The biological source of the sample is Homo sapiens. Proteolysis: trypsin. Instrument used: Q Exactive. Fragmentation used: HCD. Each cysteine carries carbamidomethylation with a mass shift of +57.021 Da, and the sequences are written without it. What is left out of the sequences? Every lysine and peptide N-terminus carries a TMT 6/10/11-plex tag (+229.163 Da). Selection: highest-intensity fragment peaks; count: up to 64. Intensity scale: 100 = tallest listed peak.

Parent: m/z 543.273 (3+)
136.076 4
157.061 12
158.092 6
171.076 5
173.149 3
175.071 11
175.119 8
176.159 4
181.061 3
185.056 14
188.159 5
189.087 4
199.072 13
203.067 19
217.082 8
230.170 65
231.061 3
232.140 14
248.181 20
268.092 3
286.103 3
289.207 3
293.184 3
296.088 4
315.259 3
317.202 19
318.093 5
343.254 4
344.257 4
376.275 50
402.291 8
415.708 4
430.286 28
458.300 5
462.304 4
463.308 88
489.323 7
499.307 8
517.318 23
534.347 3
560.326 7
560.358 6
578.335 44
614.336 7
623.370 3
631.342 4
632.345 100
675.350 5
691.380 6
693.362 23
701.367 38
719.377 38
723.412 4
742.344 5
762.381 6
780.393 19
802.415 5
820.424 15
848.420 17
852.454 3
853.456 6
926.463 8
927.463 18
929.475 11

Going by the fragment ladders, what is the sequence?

The precursor at m/z 543.273, charge 3+, has a neutral mass of 1626.797 Da.

y series, C-terminal end first, starting from the mass of water plus a proton (19.018):
y1 376.275: +357.257 = K(+229.16)
y2 463.308: +87.033 = S
y3 578.335: +115.027 = D
y4 693.362: +115.027 = D
y5 780.393: +87.031 = S
Spacing between the final y ion and MH+: 847.41 = a gap, left open

Reading the b ions from the N-terminus, with a proton (1.007) as the start:
b1 317.202: +316.195 = S with the terminal +229.16
b2 430.286: +113.084 = L/I
b3 517.318: +87.032 = S
b4 632.345: +115.027 = D
b5 719.377: +87.032 = S
b6 848.420: +129.043 = E

Peptide: SLSDSESDDSK | calculated mass: 1626.799 Da. The ladders do not distinguish L from I.

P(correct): 99%
Matched peaks: {"175.07": "SD-CO internal", "185.06": "SD-H2O internal", "189.09": "SE-CO internal", "199.07": "SE-H2O internal", "203.07": "SD internal", "217.08": "SE internal", "230.17": "cleaved tag", "231.06": "DD internal", "289.21": "a1", "317.20": "b1", "318.09": "SDD internal", "376.28": "y1", "402.29": "a2", "430.29": "b2", "463.31": "y2", "489.32": "a3", "499.31": "b3-H2O", "517.32": "b3", "560.33": "y3-H2O", "578.34": "y3", "614.34": "b4-H2O", "632.35": "b4", "675.35": "y4-H2O", "691.38": "a5", "693.36": "y4", "701.37": "b5-H2O", "719.38": "b5", "762.38": "y5-H2O", "780.39": "y5", "820.42": "a6", "848.42": "b6"}